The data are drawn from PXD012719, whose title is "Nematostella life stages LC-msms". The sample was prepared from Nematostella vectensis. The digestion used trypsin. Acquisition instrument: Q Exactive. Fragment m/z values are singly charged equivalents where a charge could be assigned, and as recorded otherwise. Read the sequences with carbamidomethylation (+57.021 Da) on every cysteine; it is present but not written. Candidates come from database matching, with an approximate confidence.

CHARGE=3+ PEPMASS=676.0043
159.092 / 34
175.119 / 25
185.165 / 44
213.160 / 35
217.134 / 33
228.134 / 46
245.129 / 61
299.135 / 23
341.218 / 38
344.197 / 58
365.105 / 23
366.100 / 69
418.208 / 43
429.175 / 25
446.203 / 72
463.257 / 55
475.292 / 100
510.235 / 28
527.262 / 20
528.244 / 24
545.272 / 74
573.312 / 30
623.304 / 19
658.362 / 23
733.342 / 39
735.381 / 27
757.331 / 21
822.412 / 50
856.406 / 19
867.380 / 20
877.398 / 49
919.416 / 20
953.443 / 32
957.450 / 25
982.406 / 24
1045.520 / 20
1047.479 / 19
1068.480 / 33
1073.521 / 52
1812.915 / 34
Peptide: LNLLPADGNAGAWCANVNR [90%]
PTMs: only the fixed ones | Monoisotopic mass: 2024.9850 Da | Precursor error: +3.0 ppm | Share of listed intensity explained: 17% | Bond coverage: 7 of 18 | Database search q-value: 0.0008 | From protein: Macrophage mannose receptor 1-like (NEMVEDRAFT_v1g196785, A7RGD7) | Location: 481-499 | Protein's organism: Nematostella vectensis
Peak identities: 228.134 -> b2, 733.342 -> y6, 341.218 -> b3, 159.092 -> Imm-W, 573.312 -> y5, 175.119 -> y1, 919.416 -> y7, 1047.479 -> y9